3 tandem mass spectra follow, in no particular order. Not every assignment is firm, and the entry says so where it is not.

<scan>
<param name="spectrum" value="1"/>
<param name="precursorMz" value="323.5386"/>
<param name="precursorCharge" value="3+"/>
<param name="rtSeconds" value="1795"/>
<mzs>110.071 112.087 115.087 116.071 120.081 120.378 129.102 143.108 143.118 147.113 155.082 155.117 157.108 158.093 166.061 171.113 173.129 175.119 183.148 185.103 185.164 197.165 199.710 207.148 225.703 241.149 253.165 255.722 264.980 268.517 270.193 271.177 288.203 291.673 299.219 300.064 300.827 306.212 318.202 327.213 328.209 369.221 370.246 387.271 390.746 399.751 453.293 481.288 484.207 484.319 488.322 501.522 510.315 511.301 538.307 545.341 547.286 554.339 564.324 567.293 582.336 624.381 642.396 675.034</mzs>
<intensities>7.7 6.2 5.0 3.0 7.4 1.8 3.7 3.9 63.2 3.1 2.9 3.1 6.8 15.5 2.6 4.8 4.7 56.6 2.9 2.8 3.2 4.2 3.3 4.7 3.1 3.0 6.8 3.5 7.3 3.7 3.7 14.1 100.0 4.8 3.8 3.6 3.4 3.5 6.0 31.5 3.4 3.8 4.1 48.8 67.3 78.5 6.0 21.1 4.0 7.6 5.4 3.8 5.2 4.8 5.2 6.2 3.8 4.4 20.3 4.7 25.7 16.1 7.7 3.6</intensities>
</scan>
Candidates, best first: {"GIRPGTVLR": 0.99}
Explained peaks: y1 at 175.119; y2 at 288.203; y3 at 387.271; y4 at 488.322; y5 at 545.341; y6 at 642.396; y7++ at 399.751; b2 at 171.113; b3 at 327.213; b5 at 481.288; b5++ at 241.149; b6 at 582.336; b6++ at 291.673; y1-H2O at 157.108; y1-NH3 at 158.093; y2-H2O at 270.193; y2-NH3 at 271.177; y3-NH3 at 370.246; y6-H2O at 624.381; y7-H2O++ at 390.746; b6-H2O at 564.324; a2 at 143.118; a3 at 299.219; a5 at 453.293; a6 at 554.339; internal PG at 155.082; Imm-R-NH3 at 112.087

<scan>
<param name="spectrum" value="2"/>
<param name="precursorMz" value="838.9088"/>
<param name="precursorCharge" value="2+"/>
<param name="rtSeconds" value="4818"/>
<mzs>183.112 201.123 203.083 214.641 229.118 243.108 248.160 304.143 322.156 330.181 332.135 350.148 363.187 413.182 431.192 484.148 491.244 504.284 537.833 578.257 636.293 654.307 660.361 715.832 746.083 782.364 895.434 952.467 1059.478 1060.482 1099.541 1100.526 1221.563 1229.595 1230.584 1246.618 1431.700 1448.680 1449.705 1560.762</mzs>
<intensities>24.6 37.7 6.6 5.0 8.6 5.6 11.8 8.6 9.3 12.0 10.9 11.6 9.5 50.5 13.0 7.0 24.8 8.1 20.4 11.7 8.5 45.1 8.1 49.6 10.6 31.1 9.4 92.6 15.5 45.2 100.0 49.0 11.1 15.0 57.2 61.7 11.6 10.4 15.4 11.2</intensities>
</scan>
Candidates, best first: {"[Acetyl]-WMAFFGIC[Carbamidomethyl]MVLIF": 0.60, "something else": 0.40}
Explained peaks: y10 at 1246.618; b7 at 895.434

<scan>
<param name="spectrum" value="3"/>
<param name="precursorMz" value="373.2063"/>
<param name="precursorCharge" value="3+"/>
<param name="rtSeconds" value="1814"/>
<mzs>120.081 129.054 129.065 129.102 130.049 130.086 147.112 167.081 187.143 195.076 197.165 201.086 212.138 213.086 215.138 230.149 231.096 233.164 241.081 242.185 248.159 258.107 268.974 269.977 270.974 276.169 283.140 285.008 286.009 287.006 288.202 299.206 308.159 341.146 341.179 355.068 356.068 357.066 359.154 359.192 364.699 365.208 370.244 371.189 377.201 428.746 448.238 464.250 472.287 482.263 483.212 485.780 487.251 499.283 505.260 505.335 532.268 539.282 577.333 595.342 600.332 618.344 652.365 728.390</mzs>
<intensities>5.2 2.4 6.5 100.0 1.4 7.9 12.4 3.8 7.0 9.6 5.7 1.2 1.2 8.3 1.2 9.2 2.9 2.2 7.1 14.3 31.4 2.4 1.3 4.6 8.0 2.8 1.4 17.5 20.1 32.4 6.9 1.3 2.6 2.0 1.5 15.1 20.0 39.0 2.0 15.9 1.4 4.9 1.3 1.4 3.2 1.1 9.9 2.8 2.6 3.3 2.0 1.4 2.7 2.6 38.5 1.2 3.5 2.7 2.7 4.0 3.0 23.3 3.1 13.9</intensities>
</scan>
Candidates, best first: {"Q[Deamidated]LEKIGAETK": 0.95}
Explained peaks: y1 at 147.112; y2 at 248.159; y3 at 377.201; y4 at 448.238; y5 at 505.260; y6 at 618.344; y1-H2O at 129.102; y1-NH3 at 130.086; y2-H2O at 230.149; y3-H2O at 359.192; y5-H2O at 487.251; y6-H2O at 600.332; y7-NH3++ at 365.208; y9-H2O++ at 485.780; b4-H2O at 482.263; b5-H2O at 595.342; b6-H2O at 652.365; a2 at 215.138; internal GAE at 258.107; internal KIG at 299.206; internal GAET at 359.154; internal KIGA at 370.244; internal IGAE at 371.189

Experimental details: The sample was obtained from Homo sapiens. Note that fragmentation was by HCD.